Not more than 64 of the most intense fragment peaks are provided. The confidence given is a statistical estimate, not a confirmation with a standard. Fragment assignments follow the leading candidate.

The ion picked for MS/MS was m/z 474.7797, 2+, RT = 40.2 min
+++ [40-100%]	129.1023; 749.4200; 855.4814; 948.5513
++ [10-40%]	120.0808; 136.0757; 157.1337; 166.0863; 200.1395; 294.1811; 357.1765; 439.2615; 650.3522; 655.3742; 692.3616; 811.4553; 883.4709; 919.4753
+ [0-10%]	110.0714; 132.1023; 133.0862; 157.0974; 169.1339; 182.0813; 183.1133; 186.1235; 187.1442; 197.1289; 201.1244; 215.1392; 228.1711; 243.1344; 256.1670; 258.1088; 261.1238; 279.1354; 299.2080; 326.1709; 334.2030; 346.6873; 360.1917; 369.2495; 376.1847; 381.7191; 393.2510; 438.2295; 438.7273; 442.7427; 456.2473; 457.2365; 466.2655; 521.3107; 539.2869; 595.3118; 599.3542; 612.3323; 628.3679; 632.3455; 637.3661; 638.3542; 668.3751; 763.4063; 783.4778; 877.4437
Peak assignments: 166.09 [y1]; 294.18 [y2]; 393.25 [y3]; 521.31 [y4]; 650.35 [y5]; 749.42 [y6]; 439.26 [y7 2+]; 200.14 [b2]; 299.21 [b3]; 655.37 [b6]; 783.48 [b7]; 632.35 [y5-H2O]; 183.11 [b2-NH3]; 539.29 [b5-NH3]; 637.37 [b6-H2O]; 638.35 [b6-NH3]; 466.27 [prec-NH3 2+]; 948.55 [prec]; 357.18 [VEQ internal]; 456.25 [VEQV internal]; 120.08 [immonium F]
Putative peptide: AKVEQVKF
P(correct): 99%
Modified residues: none
Theoretical neutral mass: 947.5440 Da
Mass error: +0.9 ppm
Explained intensity: 42%
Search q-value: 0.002
Protein: Villin-1 (VIL1, P09327)
Residues: 368-375
Neutral mass: 947.545 Da
Residues whose order the peaks leave open: none

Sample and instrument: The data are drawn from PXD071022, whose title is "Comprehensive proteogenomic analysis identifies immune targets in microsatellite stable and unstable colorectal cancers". Organism of origin: Homo sapiens. Sample details: material: primary tumor tissue (colon); clinical group: colorectal adenocarcinoma; extract: HLA class I peptides (W6/32 immunoprecipitation). No protease step here; the peptides were measured undigested. The spectra were recorded on Orbitrap Ascend.